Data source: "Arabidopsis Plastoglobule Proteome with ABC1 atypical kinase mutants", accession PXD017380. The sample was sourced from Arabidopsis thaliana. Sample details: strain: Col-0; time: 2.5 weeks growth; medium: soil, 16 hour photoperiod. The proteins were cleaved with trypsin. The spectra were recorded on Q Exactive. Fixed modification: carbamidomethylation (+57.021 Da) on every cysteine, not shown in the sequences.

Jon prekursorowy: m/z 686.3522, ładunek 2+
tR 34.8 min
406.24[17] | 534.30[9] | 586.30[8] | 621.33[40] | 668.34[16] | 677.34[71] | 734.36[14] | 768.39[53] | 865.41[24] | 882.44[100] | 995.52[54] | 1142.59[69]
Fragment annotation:
406.24,y4
534.30,y5 +Q
621.33,y6 +S
768.39,y7 +F
882.44,y8 +N
995.52,y9 +L
1142.59,y10 +F
865.41,y8-NH3
586.30,b5-H2O
734.36,b6-NH3
677.34,parent-H2O(2+)
Assignment: QTFLNFSQTASK (prob. 99%)
Formula: C61H94N16O20
Monoisotopic mass: 1370.6830 Da
Intensity explained: 97%